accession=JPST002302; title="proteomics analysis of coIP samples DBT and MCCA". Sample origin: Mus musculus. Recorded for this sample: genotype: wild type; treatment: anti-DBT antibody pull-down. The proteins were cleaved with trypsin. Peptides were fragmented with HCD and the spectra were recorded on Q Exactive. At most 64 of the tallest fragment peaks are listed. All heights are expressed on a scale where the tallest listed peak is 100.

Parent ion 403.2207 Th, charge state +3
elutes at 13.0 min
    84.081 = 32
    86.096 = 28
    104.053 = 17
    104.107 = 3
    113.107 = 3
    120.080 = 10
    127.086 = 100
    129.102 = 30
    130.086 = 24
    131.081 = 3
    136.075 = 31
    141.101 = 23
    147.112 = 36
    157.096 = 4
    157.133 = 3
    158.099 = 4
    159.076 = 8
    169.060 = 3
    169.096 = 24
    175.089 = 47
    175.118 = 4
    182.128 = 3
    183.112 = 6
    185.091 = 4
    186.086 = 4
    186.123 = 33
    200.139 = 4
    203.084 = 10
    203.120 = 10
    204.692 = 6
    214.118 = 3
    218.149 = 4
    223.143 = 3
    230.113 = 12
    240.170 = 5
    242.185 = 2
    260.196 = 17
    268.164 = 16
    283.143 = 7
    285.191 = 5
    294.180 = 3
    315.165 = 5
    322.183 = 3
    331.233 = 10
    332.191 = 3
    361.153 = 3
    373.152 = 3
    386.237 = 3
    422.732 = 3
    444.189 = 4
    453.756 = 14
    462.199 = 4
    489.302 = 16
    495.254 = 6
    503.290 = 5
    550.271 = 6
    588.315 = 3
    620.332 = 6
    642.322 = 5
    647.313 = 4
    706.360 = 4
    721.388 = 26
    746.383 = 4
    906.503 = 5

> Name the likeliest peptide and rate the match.
AMVK[Carbamidomethyl]TMSAALK (confidence 0.90)

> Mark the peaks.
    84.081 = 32 immonium K-NH3
    86.096 = 28 immonium L/I
    104.053 = 17 immonium M
    104.107 = 3 n/a
    113.107 = 3 n/a
    120.080 = 10 n/a
    127.086 = 100 n/a
    129.102 = 30 y1-H2O
    130.086 = 24 y1-NH3
    131.081 = 3 n/a
    136.075 = 31 n/a
    141.101 = 23 n/a
    147.112 = 36 y1
    157.096 = 4 n/a
    157.133 = 3 n/a
    158.099 = 4 n/a
    159.076 = 8 n/a
    169.060 = 3 n/a
    169.096 = 24 n/a
    175.089 = 47 a2
    175.118 = 4 n/a
    182.128 = 3 n/a
    183.112 = 6 n/a
    185.091 = 4 n/a
    186.086 = 4 n/a
    186.123 = 33 n/a
    200.139 = 4 n/a
    203.084 = 10 b2
    203.120 = 10 n/a
    204.692 = 6 n/a
    214.118 = 3 n/a
    218.149 = 4 n/a
    223.143 = 3 n/a
    230.113 = 12 int(SAA)
    240.170 = 5 n/a
    242.185 = 2 y2-H2O
    260.196 = 17 y2
    268.164 = 16 n/a
    283.143 = 7 n/a
    285.191 = 5 n/a
    294.180 = 3 n/a
    315.165 = 5 n/a
    322.183 = 3 n/a
    331.233 = 10 y3
    332.191 = 3 n/a
    361.153 = 3 int(MSAA)
    373.152 = 3 n/a
    386.237 = 3 int(VK[Carbamidomethyl]T)
    422.732 = 3 n/a
    444.189 = 4 n/a
    453.756 = 14 y8²⁺
    462.199 = 4 n/a
    489.302 = 16 y5
    495.254 = 6 n/a
    503.290 = 5 y9²⁺
    550.271 = 6 n/a
    588.315 = 3 b5
    620.332 = 6 n/a
    642.322 = 5 n/a
    647.313 = 4 n/a
    706.360 = 4 n/a
    721.388 = 26 y7
    746.383 = 4 n/a
    906.503 = 5 y8

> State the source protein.
Lipoamide acyltransferase component of branched-chain alpha-keto acid dehydrogenase complex, mitochondrial (Dbt, P53395), residues 262 to 272.